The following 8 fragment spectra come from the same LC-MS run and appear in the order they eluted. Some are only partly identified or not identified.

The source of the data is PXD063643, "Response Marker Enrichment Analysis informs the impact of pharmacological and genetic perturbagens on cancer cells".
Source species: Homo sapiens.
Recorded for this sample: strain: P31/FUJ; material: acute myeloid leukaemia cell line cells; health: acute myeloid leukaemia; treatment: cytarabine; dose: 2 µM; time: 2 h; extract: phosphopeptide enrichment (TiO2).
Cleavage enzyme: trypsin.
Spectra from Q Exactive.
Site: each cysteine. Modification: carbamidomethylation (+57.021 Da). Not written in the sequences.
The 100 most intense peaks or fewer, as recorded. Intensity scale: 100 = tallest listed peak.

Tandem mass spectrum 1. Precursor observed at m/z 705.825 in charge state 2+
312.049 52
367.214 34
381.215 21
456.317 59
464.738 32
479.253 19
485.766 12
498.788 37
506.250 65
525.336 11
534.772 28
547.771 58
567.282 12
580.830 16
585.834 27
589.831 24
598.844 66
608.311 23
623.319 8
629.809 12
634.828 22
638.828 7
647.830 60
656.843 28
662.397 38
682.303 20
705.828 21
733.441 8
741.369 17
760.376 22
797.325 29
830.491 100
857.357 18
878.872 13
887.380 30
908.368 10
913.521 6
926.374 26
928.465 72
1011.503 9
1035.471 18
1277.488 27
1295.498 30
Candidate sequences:
#1 LSTT(ph)PAHS(ph)PVLK, 90%
#2 LS(ph)TTPAHS(ph)PVLK, 10%
These differ only in where the modification sits.
Elemental formula: C56H97N15O23P2 | Measured neutral mass: 1409.635 Da
Peaks accounted for for the first candidate: 456.317 -> y4; 464.738 -> y8^2+; 506.250 -> y9-H3PO4^2+; 525.336 -> y5-H3PO4; 623.319 -> y5; 656.843 -> p-H3PO4^2+; 662.397 -> y6-H3PO4; 705.828 -> p^2+; 733.441 -> y7-H3PO4; 760.376 -> y6; 830.491 -> y8-H3PO4; 857.357 -> b8-H3PO4; 928.465 -> y8; 1011.503 -> y9-H3PO4

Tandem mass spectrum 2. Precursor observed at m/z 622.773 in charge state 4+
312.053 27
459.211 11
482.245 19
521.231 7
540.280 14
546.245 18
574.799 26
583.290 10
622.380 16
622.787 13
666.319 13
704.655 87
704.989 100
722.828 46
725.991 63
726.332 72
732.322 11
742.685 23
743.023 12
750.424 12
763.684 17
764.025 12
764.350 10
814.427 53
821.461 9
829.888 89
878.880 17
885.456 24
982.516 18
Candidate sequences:
#1 TLDS(ph)DEERPRPAPPDWSHM(ox)R, 50%
#2 T(ph)LDSDEERPRPAPPDWSHM(ox)R, 40%
These differ only in where the modification sits.
Measured neutral mass: 2487.063 Da
Peaks accounted for for the first candidate: 459.211 -> y3; 482.245 -> y4-CH4SO; 521.231 -> y8^2+; 540.280 -> y13^3+; 546.245 -> y4; 583.290 -> y14^3+; 732.322 -> y5; 829.888 -> b15-H3PO4^2+; 878.880 -> b15^2+

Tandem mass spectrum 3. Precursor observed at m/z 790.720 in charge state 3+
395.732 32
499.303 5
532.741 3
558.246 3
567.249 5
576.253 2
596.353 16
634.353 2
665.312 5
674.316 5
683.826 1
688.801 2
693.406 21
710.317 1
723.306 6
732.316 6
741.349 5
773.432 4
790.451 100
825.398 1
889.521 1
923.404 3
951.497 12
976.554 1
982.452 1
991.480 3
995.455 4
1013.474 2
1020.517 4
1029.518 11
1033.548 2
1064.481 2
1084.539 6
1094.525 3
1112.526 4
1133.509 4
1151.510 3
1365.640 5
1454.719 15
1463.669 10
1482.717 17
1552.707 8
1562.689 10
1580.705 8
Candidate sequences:
#1 TLSS(ph)PSNRPSGETSVPPPPAVGR, 75%
#2 TLS(ph)SPSNRPSGETSVPPPPAVGR, 10%
These differ only in where the modification sits.
Measured neutral mass: 2369.138 Da
Peaks accounted for for the first candidate: 395.732 -> y8^2+; 499.303 -> y5; 596.353 -> y6; 688.801 -> b13-H2O^2+; 693.406 -> y7; 732.316 -> b14-H2O^2+; 773.432 -> y8-NH3; 889.521 -> y9; 923.404 -> b8; 951.497 -> y19^2+; 976.554 -> y10; 1029.518 -> y21-H3PO4^2+; 1482.717 -> b15-H3PO4; 1552.707 -> a15; 1562.689 -> b15-H2O; 1580.705 -> b15

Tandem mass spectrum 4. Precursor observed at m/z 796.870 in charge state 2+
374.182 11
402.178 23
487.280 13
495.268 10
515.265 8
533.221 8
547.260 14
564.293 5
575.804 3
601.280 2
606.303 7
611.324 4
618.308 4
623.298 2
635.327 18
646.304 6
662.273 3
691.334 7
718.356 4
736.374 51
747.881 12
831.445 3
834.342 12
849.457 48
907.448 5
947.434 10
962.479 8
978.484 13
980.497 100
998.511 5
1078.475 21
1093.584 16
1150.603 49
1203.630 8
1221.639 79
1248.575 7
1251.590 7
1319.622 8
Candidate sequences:
#1 LCAGIMITAS(ph)HNPK, 98%
Elemental formula: C64H110N19O22PS2 | Measured neutral mass: 1591.725 Da
Peaks accounted for: 402.178 -> b4; 495.268 -> y4; 515.265 -> b5; 564.293 -> y5-H3PO4; 575.804 -> y11-H3PO4^2+; 611.324 -> y12-H3PO4^2+; 618.308 -> a6; 635.327 -> y6-H3PO4; 646.304 -> b6; 662.273 -> y5; 691.334 -> y13-H3PO4^2+; 736.374 -> y7-H3PO4; 747.881 -> p-H3PO4^2+; 834.342 -> y7; 849.457 -> y8-H3PO4; 947.434 -> y8; 980.497 -> y9-H3PO4; 1078.475 -> y9; 1093.584 -> y10-H3PO4; 1150.603 -> y11-H3PO4; 1221.639 -> y12-H3PO4; 1248.575 -> y11; 1251.590 -> b12-H3PO4; 1319.622 -> y12

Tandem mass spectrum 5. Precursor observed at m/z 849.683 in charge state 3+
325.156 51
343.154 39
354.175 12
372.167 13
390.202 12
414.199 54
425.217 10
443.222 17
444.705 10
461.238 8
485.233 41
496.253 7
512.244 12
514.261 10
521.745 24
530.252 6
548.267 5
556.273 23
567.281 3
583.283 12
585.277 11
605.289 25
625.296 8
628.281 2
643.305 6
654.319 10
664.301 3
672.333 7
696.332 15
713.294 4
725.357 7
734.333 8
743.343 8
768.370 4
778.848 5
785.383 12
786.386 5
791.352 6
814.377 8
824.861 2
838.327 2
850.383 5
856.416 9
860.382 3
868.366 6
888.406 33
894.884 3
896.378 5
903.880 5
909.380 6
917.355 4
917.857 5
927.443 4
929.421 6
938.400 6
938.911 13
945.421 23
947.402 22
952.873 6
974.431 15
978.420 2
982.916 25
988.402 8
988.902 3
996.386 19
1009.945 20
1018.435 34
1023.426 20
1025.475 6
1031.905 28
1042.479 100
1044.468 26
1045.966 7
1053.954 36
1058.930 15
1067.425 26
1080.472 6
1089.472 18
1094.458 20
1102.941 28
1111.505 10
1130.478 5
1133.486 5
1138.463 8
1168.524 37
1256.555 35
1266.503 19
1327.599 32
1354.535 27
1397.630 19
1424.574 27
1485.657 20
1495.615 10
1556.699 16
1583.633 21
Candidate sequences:
#1 AASAAAASAAAAS(ph)AASGS(ph)PGPGEGSAGGEK, 70%
#2 AASAAAAS(ph)AAAASAASGS(ph)PGPGEGSAGGEK, 25%
These differ only in where the modification sits.
Measured neutral mass: 2546.027 Da
Peaks accounted for for the first candidate: 354.175 -> b5-H2O; 390.202 -> y4; 425.217 -> b6-H2O; 443.222 -> b6; 444.705 -> y10^2+; 461.238 -> y5; 496.253 -> b7-H2O; 514.261 -> b7; 521.745 -> y12^2+; 530.252 -> y6-H2O; 548.267 -> y6; 583.283 -> b8-H2O; 605.289 -> y7; 628.281 -> y15-H3PO4^2+; 654.319 -> b9-H2O; 672.333 -> b9; 725.357 -> b10-H2O; 734.333 -> y8; 791.352 -> y9; 888.406 -> y10; 945.421 -> y11; 1042.479 -> y12; 1111.505 -> y13-H3PO4; 1168.524 -> y14-H3PO4; 1266.503 -> y14; 1397.630 -> y17-H3PO4; 1424.574 -> y16; 1495.615 -> y17

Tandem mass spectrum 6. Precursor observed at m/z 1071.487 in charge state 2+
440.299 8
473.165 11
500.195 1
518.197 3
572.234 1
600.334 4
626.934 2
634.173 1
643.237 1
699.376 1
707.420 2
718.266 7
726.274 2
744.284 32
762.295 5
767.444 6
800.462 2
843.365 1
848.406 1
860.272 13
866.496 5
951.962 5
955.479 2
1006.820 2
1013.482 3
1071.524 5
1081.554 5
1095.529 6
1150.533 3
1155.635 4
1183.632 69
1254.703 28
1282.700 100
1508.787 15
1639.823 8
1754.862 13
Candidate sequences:
#1 RLAVPTEVSTEVPEMDTS(ph)T, 60%
#2 RLAVPTEVSTEVPEMDT(ph)ST, 15%
#3 RLAVPTEVSTEVPEMDTST(ph), 15%
These differ only in where the modification sits.
Measured neutral mass: 2140.959 Da
Peaks accounted for for the first candidate: 440.299 -> b4; 634.173 -> y5; 762.295 -> y7-H3PO4; 767.444 -> b7; 860.272 -> y7; 866.496 -> b8; 1155.635 -> a11; 1183.632 -> b11; 1254.703 -> a12; 1282.700 -> b12; 1508.787 -> b14; 1639.823 -> b15; 1754.862 -> b16

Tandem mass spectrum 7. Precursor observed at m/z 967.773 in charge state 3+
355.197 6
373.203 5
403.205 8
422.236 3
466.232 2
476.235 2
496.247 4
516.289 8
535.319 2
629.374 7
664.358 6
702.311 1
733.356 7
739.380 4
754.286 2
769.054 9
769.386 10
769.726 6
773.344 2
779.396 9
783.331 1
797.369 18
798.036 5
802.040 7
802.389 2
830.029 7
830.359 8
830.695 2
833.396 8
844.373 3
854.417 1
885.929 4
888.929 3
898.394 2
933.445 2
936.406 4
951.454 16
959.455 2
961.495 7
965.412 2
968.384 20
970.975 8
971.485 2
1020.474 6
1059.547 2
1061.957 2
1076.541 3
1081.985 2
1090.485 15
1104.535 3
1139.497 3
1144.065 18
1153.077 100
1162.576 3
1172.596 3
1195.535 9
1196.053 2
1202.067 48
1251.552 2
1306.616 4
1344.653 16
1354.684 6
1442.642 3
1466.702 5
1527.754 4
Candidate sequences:
#1 ETAVPGPLGIEDIS(ph)PNLS(ph)PDDKSFSR, 85%
Elemental formula: C119H191N31O49P2 | Measured neutral mass: 2900.297 Da
Peaks accounted for: 476.235 -> y8^2+; 496.247 -> y4; 739.380 -> y6; 854.417 -> y7; 933.445 -> y8-H2O; 951.454 -> y8; 1020.474 -> y9-H3PO4; 1202.067 -> y22-H3PO4^2+; 1344.653 -> y12-H3PO4; 1442.642 -> y12

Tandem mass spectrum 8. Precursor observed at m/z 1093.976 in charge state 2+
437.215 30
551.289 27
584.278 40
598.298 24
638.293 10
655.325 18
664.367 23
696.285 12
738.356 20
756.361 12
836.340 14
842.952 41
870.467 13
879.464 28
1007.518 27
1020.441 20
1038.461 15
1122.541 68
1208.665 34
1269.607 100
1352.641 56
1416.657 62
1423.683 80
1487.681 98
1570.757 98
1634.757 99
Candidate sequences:
#1 ATS(ph)NVFAM(ox)FDQSQIQEFK, 65%
#2 AT(ph)SNVFAM(ox)FDQSQIQEFK, 30%
These differ only in where the modification sits.
Measured neutral mass: 2185.937 Da
Peaks accounted for for the first candidate: 551.289 -> y4; 664.367 -> y5; 879.464 -> y7; 1007.518 -> y8; 1122.541 -> y9; 1269.607 -> y10; 1416.657 -> y11; 1423.683 -> y12-CH4SO; 1487.681 -> y12; 1570.757 -> y13-CH4SO; 1634.757 -> y13